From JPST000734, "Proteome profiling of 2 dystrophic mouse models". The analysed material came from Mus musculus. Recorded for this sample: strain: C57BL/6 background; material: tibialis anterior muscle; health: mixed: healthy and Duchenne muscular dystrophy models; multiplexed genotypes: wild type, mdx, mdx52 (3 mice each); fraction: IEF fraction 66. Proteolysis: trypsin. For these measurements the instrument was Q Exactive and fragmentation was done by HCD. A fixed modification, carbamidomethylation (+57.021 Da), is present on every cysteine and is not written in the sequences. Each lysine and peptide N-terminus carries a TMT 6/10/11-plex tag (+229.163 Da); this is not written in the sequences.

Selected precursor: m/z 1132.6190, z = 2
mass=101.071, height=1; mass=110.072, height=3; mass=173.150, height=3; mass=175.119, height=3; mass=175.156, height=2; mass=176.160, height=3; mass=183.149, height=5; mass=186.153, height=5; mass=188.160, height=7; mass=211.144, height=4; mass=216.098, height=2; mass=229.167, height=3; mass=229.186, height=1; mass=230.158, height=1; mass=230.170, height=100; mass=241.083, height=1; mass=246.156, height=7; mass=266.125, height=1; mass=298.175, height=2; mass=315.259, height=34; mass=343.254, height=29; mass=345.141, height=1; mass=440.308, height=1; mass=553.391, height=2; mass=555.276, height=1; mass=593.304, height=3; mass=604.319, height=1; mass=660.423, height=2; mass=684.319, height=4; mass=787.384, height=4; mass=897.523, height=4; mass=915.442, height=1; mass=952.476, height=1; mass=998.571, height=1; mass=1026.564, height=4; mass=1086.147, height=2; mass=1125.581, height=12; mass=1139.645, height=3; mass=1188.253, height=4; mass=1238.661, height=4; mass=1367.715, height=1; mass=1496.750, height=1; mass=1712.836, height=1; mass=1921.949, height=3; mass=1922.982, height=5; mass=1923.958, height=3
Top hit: IPLSQEEIPLQGHAFEAR
Estimated probability: 0.99
PTMs: only the fixed ones | Chemical formula: C99[13C]4H163N26[15N]O30 | Theoretical neutral mass: 2263.2164 Da | Precursor mass error: +3.1 ppm | Matched intensity: 84% | Backbone bonds with an ion: 12 of 17
Peak identities: 101.071 immonium Q; 110.072 immonium H; 175.119 y1; 183.149 internal PL-CO; 211.144 internal PL; 216.098 internal SQ; 230.170 whole tag; 246.156 y2; 266.125 internal GHA; 298.175 internal PLS; 315.259 a1; 343.254 b1; 345.141 internal SQE; 440.308 b2; 553.391 b3; 555.276 internal PLSQE; 593.304 y5; 604.319 internal PLQGHA; 684.319 internal PLSQEE; 787.384 y7; 897.523 b6; 915.442 y8; 998.571 a7; 1026.564 b7; 1125.581 y10; 1139.645 b8; 1238.661 y11; 1367.715 y12; 1496.750 y13